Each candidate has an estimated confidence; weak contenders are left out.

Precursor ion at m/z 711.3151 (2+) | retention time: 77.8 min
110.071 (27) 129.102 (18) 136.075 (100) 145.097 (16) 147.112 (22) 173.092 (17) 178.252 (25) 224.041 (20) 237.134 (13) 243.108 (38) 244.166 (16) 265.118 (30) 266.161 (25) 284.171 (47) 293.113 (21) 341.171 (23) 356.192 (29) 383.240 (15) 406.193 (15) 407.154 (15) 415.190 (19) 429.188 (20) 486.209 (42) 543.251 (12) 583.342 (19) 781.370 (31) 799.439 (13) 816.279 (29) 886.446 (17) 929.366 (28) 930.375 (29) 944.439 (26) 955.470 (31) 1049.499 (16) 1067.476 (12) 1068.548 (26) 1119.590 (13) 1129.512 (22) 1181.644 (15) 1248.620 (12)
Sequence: YENAYFIDDSGK - 0.99
Chemical formula: C64H88N14O23 | Explained intensity: 31% | Cleavages seen: 6 of 11 | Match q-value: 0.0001 | Observed mass: 1420.616 Da | Residues whose order the peaks leave open: Y1-E2, F6-D8, D9-G11
Peak identities:
147.112 y1
406.193 y4
781.370 y7
944.439 y8
1129.512 y10
293.113 b2
407.154 b3
129.102 y1-H2O
265.118 a2
136.075 immonium Y

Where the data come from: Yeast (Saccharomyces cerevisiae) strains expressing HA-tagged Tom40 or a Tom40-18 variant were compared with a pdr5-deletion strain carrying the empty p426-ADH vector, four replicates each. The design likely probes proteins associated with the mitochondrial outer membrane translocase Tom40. Recorded for this sample: organism: Saccharomyces cerevisiae. Proteolysis: trypsin. Acquired with HCD fragmentation.